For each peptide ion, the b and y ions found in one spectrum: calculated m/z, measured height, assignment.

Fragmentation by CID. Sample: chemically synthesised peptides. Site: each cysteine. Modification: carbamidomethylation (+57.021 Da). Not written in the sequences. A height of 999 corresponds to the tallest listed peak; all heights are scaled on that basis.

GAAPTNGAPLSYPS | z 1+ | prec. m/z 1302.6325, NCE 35
mz 398.203 height 6 ann b5
mz 453.198 height 4 ann y4
mz 512.246 height 13 ann b6
mz 569.268 height 5 ann b7
mz 640.305 height 49 ann b8
mz 663.335 height 479 ann y6
mz 734.372 height 32 ann y7
mz 737.358 height 10 ann b9
mz 791.393 height 29 ann y8
mz 850.442 height 79 ann b10
mz 905.436 height 24 ann y9
mz 937.474 height 181 ann b11
mz 1006.484 height 2 ann y10
mz 1100.537 height 999 ann b12
mz 1103.537 height 388 ann y11
mz 1174.574 height 162 ann y12
mz 1197.590 height 293 ann b13

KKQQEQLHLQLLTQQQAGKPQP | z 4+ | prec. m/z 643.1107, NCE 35
mz 214.790 height 16 ann b5^3
mz 235.142 height 7 ann y4^2
mz 244.129 height 5 ann y2
mz 257.161 height 24 ann b4^2
mz 257.197 height 24 ann b2
mz 257.477 height 24 ann b6^3
mz 295.171 height 7 ann b7^3
mz 299.171 height 19 ann y6^2
mz 340.858 height 78 ann b8^3
mz 341.182 height 78 ann y3
mz 363.201 height 49 ann y7^2
mz 378.552 height 14 ann b9^3
mz 385.256 height 34 ann b3
mz 421.239 height 35 ann b10^3
mz 427.230 height 93 ann y8^2
mz 442.253 height 22 ann b7^2
mz 458.933 height 22 ann b11^3
mz 469.277 height 41 ann y4
mz 491.259 height 42 ann y9^2
mz 496.628 height 99 ann b12^3
mz 513.314 height 41 ann b4
mz 526.298 height 534 ann y5
mz 530.310 height 63 ann b13^3
mz 541.783 height 71 ann y10^2
mz 567.325 height 246 ann b9^2
mz 572.997 height 191 ann b14^3
mz 597.336 height 567 ann y6
mz 598.325 height 246 ann y11^2
mz 631.354 height 261 ann b10^2
mz 658.369 height 999 ann b16^3
mz 682.048 height 382 ann b17^3
mz 686.376 height 24 ann y18^3
mz 687.896 height 80 ann b11^2
mz 701.055 height 86 ann b18^3
mz 725.394 height 227 ann y7
mz 729.062 height 27 ann y19^3
mz 743.754 height 121 ann b19^3
mz 744.438 height 381 ann b12^2
mz 770.416 height 66 ann b6
mz 771.749 height 58 ann y20^3
mz 775.438 height 28 ann y14^2
mz 776.104 height 100 ann b20^3
mz 794.962 height 270 ann b13^2
mz 814.447 height 87 ann y21^3
mz 843.968 height 58 ann y15^2
mz 853.453 height 71 ann y8
mz 858.991 height 584 ann b14^2
mz 883.500 height 22 ann b7
mz 900.510 height 34 ann y16^2
mz 923.021 height 218 ann b15^2
mz 964.539 height 8 ann y17^2
mz 981.511 height 7 ann y9
mz 987.050 height 32 ann b16^2
mz 1020.559 height 13 ann b8
mz 1022.569 height 9 ann b17^2
mz 1051.079 height 9 ann b18^2
mz 1082.559 height 3 ann y10
mz 1133.643 height 2 ann b9
mz 1163.653 height 1 ann b20^2
mz 1195.643 height 1 ann y11
mz 1221.167 height 1 ann y21^2
mz 1261.701 height 1 ann b10
mz 1374.785 height 1 ann b11
mz 1436.786 height 1 ann y13

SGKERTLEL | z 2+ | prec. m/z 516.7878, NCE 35
mz 261.145 height 37 ann y2
mz 273.156 height 33 ann b3
mz 279.653 height 4 ann b5^2
mz 316.192 height 3 ann y5^2
mz 330.177 height 13 ann b6^2
mz 374.229 height 15 ann y3
mz 380.714 height 4 ann y6^2
mz 386.719 height 155 ann b7^2
mz 402.198 height 97 ann b4
mz 444.761 height 343 ann y7^2
mz 451.241 height 999 ann b8^2
mz 473.272 height 135 ann y8^2
mz 475.276 height 22 ann y4
mz 558.299 height 60 ann b5
mz 631.377 height 156 ann y5
mz 659.347 height 56 ann b6
mz 760.420 height 307 ann y6
mz 772.431 height 363 ann b7
mz 888.515 height 14 ann y7
mz 901.474 height 110 ann b8
mz 945.536 height 1 ann y8

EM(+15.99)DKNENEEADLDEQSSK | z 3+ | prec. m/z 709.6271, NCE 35
mz 225.121 height 1 ann y4^2
mz 234.145 height 40 ann y2
mz 277.085 height 14 ann b2
mz 289.643 height 5 ann y5^2
mz 321.177 height 136 ann y3
mz 347.156 height 3 ann y6^2
mz 382.150 height 4 ann b6^2
mz 392.112 height 9 ann b3
mz 403.698 height 39 ann y7^2
mz 439.171 height 14 ann b7^2
mz 449.235 height 95 ann y4
mz 461.212 height 33 ann y8^2
mz 496.730 height 105 ann y9^2
mz 503.693 height 87 ann b8^2
mz 520.207 height 8 ann b4
mz 561.251 height 71 ann y10^2
mz 568.214 height 180 ann b9^2
mz 578.278 height 258 ann y5
mz 603.733 height 166 ann b10^2
mz 625.773 height 37 ann y11^2
mz 634.250 height 38 ann b5
mz 661.246 height 350 ann b11^2
mz 682.794 height 68 ann y12^2
mz 693.305 height 999 ann y6
mz 717.788 height 25 ann b12^2
mz 747.316 height 19 ann y13^2
mz 763.293 height 32 ann b6
mz 775.302 height 117 ann b13^2
mz 804.337 height 20 ann y14^2
mz 806.389 height 392 ann y7
mz 839.823 height 74 ann b14^2
mz 868.384 height 17 ann y15^2
mz 877.336 height 29 ann b7
mz 903.852 height 117 ann b15^2
mz 921.416 height 718 ann y8
mz 947.368 height 74 ann b16^2
mz 990.884 height 62 ann b17^2
mz 992.453 height 540 ann y9
mz 999.416 height 5 ann y17^2
mz 1006.378 height 45 ann b8
mz 1121.496 height 144 ann y10
mz 1135.421 height 36 ann b9
mz 1206.458 height 11 ann b10
mz 1250.538 height 29 ann y11
mz 1321.485 height 8 ann b11
mz 1434.569 height 3 ann b12
mz 1549.596 height 1 ann b13

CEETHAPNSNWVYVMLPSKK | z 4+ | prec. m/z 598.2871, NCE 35
mz 191.464 height 8 ann y5^3
mz 230.150 height 23 ann y4^2
mz 235.144 height 75 ann y6^3
mz 268.167 height 19 ann y7^3
mz 275.208 height 29 ann y2
mz 286.692 height 46 ann y5^2
mz 290.081 height 69 ann b2
mz 329.118 height 293 ann b5^2
mz 352.212 height 72 ann y6^2
mz 355.544 height 89 ann y9^3
mz 362.240 height 34 ann y3
mz 364.637 height 166 ann b6^2
mz 401.746 height 143 ann y7^2
mz 413.163 height 82 ann b7^2
mz 417.570 height 18 ann y10^3
mz 419.123 height 73 ann b3
mz 455.585 height 50 ann y11^3
mz 459.293 height 573 ann y4
mz 470.185 height 83 ann b8^2
mz 483.278 height 217 ann y8^2
mz 484.595 height 35 ann y12^3
mz 513.701 height 243 ann b9^2
mz 520.171 height 117 ann b4
mz 522.610 height 198 ann y13^3
mz 532.812 height 221 ann y9^2
mz 554.961 height 952 ann y14^3
mz 570.722 height 280 ann b10^2
mz 572.377 height 313 ann y5
mz 578.640 height 404 ann y15^3
mz 624.326 height 80 ann y16^3
mz 625.852 height 55 ann y10^2
mz 657.230 height 209 ann b5
mz 663.762 height 455 ann b11^2
mz 682.873 height 133 ann y11^2
mz 701.023 height 459 ann y18^3
mz 703.417 height 571 ann y6
mz 713.296 height 498 ann b12^2
mz 726.389 height 281 ann y12^2
mz 728.267 height 167 ann b6
mz 748.679 height 221 ann b19^3
mz 783.411 height 480 ann y13^2
mz 794.828 height 318 ann b13^2
mz 802.486 height 238 ann y7
mz 825.320 height 54 ann b7
mz 831.937 height 999 ann y14^2
mz 844.362 height 256 ann b14^2
mz 867.456 height 181 ann y15^2
mz 909.882 height 57 ann b15^2
mz 939.362 height 31 ann b8
mz 965.549 height 365 ann y8
mz 966.424 height 289 ann b16^2
mz 986.509 height 221 ann y17^2
mz 1014.951 height 20 ann b17^2
mz 1026.395 height 7 ann b9
mz 1051.030 height 37 ann y18^2
mz 1058.467 height 13 ann b18^2
mz 1064.617 height 30 ann y9
mz 1115.552 height 5 ann y19^2
mz 1122.514 height 16 ann b19^2
mz 1140.438 height 22 ann b10
mz 1250.697 height 11 ann y10
mz 1326.517 height 2 ann b11
mz 1451.771 height 3 ann y12

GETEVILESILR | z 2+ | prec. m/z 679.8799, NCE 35
mz 288.119 height 292 ann b3
mz 288.203 height 292 ann y2
mz 401.287 height 320 ann y3
mz 417.162 height 70 ann b4
mz 422.269 height 2 ann y7^2
mz 488.319 height 828 ann y4
mz 516.230 height 343 ann b5
mz 536.324 height 11 ann y9^2
mz 586.848 height 212 ann y10^2
mz 617.362 height 818 ann y5
mz 629.314 height 471 ann b6
mz 651.369 height 74 ann y11^2
mz 730.446 height 866 ann y6
mz 742.398 height 483 ann b7
mz 843.530 height 999 ann y7
mz 871.441 height 553 ann b8
mz 942.598 height 281 ann y8
mz 958.473 height 252 ann b9
mz 1071.557 height 188 ann b10
mz 1071.641 height 188 ann y9
mz 1172.688 height 46 ann y10
mz 1184.641 height 229 ann b11

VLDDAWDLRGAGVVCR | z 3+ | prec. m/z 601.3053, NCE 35
mz 175.119 height 2 ann y1
mz 213.160 height 38 ann b2
mz 295.658 height 6 ann y5^2
mz 328.187 height 16 ann b3
mz 335.150 height 11 ann y2
mz 359.687 height 19 ann y7^2
mz 434.218 height 44 ann y3
mz 437.737 height 21 ann y8^2
mz 443.214 height 28 ann b4
mz 494.279 height 77 ann y9^2
mz 514.251 height 40 ann b5
mz 533.286 height 2 ann y4
mz 542.775 height 45 ann b9^2
mz 551.793 height 81 ann y10^2
mz 571.285 height 26 ann b10^2
mz 590.308 height 181 ann y5
mz 635.315 height 11 ann b12^2
mz 644.833 height 180 ann y11^2
mz 661.345 height 4 ann y6
mz 680.351 height 45 ann y12^2
mz 684.849 height 52 ann b13^2
mz 700.330 height 16 ann b6
mz 718.366 height 48 ann y7
mz 737.865 height 85 ann y13^2
mz 795.378 height 999 ann y14^2
mz 815.357 height 44 ann b7
mz 851.920 height 124 ann y15^2
mz 874.468 height 5 ann y8
mz 928.441 height 12 ann b8
mz 987.552 height 1 ann y9
mz 1102.579 height 1 ann y10
mz 1269.622 height 2 ann b12